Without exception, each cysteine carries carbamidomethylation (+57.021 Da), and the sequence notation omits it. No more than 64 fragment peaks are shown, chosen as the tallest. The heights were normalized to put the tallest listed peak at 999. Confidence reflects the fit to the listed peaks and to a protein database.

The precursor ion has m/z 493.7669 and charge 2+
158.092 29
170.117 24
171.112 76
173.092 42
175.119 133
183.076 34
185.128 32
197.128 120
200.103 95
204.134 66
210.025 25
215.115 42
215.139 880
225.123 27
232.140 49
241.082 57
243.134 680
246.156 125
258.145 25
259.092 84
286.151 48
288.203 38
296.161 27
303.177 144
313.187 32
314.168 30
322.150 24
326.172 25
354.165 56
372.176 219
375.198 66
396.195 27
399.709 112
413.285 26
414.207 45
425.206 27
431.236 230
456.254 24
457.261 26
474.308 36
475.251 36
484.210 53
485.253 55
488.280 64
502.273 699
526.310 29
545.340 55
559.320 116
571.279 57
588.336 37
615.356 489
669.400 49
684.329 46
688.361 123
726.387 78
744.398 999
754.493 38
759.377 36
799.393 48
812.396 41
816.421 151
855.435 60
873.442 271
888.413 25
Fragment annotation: y2 (232.140) | y3 (303.177) | y4 (431.236) | y5 (502.273) | y6 (615.356) | y7 (744.398) | y8 (873.442) | b2 (243.134) | b3 (372.176) | b8++ (456.254) | y2-NH3 (215.115) | y3-NH3 (286.151) | y4-NH3 (414.207) | y7-H2O (726.387) | y8-H2O (855.435) | b2-H2O (225.123) | b3-H2O (354.165) | a2 (215.139) | IA internal (185.128) | AQ internal (200.103) | EE-H2O internal (241.082) | EE internal (259.092) | EIA-H2O internal (296.161) | IAQ internal (313.187) | EIA internal (314.168)
Rank 1: LEEIAQARG (0.99)
Formula: C41H71N13O15
Calculated mass: 985.5193 Da
Precursor mass error: -0.0 ppm
Intensity explained: 71%
Bonds covered: 8 of 8
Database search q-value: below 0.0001
From protein: Beta-lactamase hydrolase-like protein phosphatase-like domain-containing protein (SPO1027, Q5LUM6)
Position in protein: 135-143
Precursor neutral mass: 985.519 Da
Order not fixed by the main ion series: none
Probable second peptide in the scan: AVQEALEAR (2+, m/z 493.77): b2 (171.112) | y1 (175.119) | y2 (246.156) | y3 (375.198) | y4 (488.280) | y5 (559.320) | y6 (688.361) | y7 (816.421)

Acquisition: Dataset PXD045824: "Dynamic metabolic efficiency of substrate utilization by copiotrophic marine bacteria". The study's record names Alteromonas macleodii and Ruegeria pomeroyi DSS-3. The sample: strain: DSS-3; material: cells; medium: acetate. Digest: trypsin. The mass spectrometer used for acquisition was Orbitrap Fusion.